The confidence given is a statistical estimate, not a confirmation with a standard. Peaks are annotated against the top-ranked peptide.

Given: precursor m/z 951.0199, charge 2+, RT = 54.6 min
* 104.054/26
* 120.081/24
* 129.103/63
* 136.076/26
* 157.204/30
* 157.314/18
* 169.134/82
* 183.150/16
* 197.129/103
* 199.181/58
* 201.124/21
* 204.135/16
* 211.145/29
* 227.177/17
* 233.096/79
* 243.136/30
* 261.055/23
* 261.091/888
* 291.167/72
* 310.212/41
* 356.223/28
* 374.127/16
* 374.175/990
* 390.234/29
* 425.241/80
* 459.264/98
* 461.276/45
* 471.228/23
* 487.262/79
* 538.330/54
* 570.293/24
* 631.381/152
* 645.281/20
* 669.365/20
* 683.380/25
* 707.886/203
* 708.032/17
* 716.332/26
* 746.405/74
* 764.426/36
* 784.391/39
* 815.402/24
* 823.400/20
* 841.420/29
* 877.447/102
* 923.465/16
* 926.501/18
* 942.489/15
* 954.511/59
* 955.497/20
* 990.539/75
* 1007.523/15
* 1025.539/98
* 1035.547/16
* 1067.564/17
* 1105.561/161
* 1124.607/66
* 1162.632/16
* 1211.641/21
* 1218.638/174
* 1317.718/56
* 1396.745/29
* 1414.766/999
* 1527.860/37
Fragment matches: 204.135 y2 +GK, 291.167 y3 +S, 390.234 y4 +V, 461.276 y5 +A, 631.381 y7 +GL, 746.405 y8 +D, 877.447 y9 +M, 990.539 y10 +L, 1105.561 y11 +D, 1218.638 y12 +I, 1317.718 y13 +V, 1414.766 y14 +P, 707.886 y14^2, 1527.860 y15 +I, 764.426 y15^2, 261.091 b2 +ME, 374.175 b3 +I, 487.262 b4 +I, 683.380 b6 +PV, 129.103 y1-H2O, 1396.745 y14-H2O, 233.096 a2, 459.264 a4, 942.489 precursor-NH3^2, 169.134 int PV-CO, 183.150 int IP-CO, 197.129 int PV, 199.181 int II-CO, 211.145 int IP, 227.177 int II, 243.136 int EI, 310.212 int IPV, 425.241 int PVID, 669.365 int PVIDLM, 104.054 Imm-M
Likeliest peptide: MEIIPVIDLMDGLAVSGK
Assignment confidence: 90%
Elemental formula: C84H145N19O26S2 | Theoretical neutral mass: 1900.0050 Da | Mass error: +10.7 ppm | Bond coverage: 14 of 17 | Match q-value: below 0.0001 | From protein: Similar to phosphoribosylformimino-5-aminoimidazole carboxamide ribotide isomerase (MMP1690, Q6LWL9) | Stretches of unproven order: M1-E2, G12-L13, G17-K18

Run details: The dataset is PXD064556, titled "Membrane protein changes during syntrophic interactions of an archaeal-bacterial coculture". Species in the dataset: Nitratidesulfovibrio vulgaris str. Hildenborough and Methanococcus maripaludis S2. Protein digestion was performed with trypsin. Spectra were acquired by HCD fragmentation; the instrument was Orbitrap Exploris 480.